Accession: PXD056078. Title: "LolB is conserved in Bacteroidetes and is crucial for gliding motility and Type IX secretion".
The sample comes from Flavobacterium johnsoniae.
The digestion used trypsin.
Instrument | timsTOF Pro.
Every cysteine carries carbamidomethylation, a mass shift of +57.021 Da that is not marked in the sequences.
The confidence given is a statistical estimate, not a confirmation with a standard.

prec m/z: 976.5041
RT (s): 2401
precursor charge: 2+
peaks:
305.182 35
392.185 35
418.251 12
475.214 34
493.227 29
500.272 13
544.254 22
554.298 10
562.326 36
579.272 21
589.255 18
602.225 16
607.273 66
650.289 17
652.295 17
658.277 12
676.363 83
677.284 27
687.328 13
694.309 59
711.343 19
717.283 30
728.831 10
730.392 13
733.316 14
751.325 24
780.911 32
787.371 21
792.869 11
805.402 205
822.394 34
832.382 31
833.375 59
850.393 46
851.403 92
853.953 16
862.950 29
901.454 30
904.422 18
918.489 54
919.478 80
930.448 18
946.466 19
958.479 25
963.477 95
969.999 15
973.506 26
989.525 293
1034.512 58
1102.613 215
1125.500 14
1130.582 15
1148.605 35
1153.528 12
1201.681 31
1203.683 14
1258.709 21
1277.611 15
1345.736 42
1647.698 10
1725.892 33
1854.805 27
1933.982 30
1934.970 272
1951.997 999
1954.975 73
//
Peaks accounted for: y3 (305.18) | b3 (392.19) | b4-H2O (475.21) | b4 (493.23) | y6 (562.33) | b5-H2O (589.26) | b5 (607.27) | y7 (676.36) | b6-NH3 (677.28) | b6 (694.31) | y15^2+ (730.39) | b7-H2O (733.32) | b7 (751.33) | y16^2+ (780.91) | y8 (805.40) | a8 (822.39) | b8-H2O (832.38) | b8-NH3 (833.38) | b8 (850.39) | y9-NH3 (901.45) | y9 (918.49) | b9 (963.48) | y10 (989.53) | b10 (1034.51) | y11 (1102.61) | b11-NH3 (1130.58) | y12 (1201.68) | y13 (1258.71) | y14 (1345.74) | prec (1952.00)
Peptide matches:
1. LDYTNSGVIAIENGSLTGK	0.99
Chemical formula: C84H138N22O31 | Bonds covered: 12 of 18 | Protein: Uncharacterized conserved protein (SAMN05444388_11022, A0A1M5SJA8) | Location: 47-65 | Observed mass: 1950.994 Da | Order not fixed by the main ion series: L1-Y3, G14-L16, T17-K19